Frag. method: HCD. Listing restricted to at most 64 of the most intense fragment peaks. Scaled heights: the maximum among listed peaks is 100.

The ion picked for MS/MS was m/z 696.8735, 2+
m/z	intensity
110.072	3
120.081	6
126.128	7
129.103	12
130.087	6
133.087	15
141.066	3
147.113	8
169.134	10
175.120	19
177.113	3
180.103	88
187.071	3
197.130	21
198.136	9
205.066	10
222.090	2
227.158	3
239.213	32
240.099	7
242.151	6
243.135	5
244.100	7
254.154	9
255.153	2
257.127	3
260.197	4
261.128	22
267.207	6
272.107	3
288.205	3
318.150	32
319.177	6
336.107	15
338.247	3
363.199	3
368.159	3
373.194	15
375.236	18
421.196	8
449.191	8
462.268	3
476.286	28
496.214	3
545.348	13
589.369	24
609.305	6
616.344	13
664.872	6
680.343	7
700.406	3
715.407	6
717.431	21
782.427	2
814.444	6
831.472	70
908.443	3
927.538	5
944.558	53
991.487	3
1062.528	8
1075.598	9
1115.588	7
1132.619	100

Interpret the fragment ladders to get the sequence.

Neutral mass 1391.732 Da (precursor m/z 696.8735, 2+).

y ladder (C-terminus first), start = water + proton (19.018):
y1 175.120: +156.102 = R
y2 288.205: +113.085 = L/I
y3 375.236: +87.031 = S
y4 476.286: +101.050 = T
y5 589.369: +113.083 = L/I
y6 717.431: +128.062 = Q
y7 831.472: +114.041 = N
y8 944.558: +113.086 = L/I
y9 1075.598: +131.040 = M
y10 1132.619: +57.021 = G
Mass difference, last y ion to MH+: 260.12 = tentatively L/I + M(+15.99), or P + Y, order unknown

The b series goes from the N-terminus, and its starting value is a proton (1.007):
b2 261.128: +260.121 = tentatively L/I + M(+15.99), or P + Y, order unknown
b3 318.150: +57.022 = G
b4 449.191: +131.041 = M

From these steps alone: <gap 260.121>GMLNQLTSLR. I and L are not distinguished.

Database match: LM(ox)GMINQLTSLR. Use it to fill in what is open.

LM(ox) weighs 260.119, for the gap of 260.121.
Peptide mass: 1391.726 Da (calculated).

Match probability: 99%
Annotated peaks: 1132.619 [y10], 831.472 [y7], 944.558 [y8], 318.150 [b3], 476.286 [y4], 589.369 [y5], 261.128 [b2], 717.431 [y6], 197.130 [b2-CH4SO], 175.120 [y1], 375.236 [y3], 336.107 [internal M(ox)GM], 205.066 [internal M(ox)G], 1075.598 [y9], 449.191 [b4], 421.196 [a4], 1115.588 [y10-NH3], 242.151 [internal QL], 814.444 [y7-NH3], 664.872 [prec-CH4SO(2+)], 927.538 [y8-NH3], 700.406 [y6-NH3], 288.205 [y2]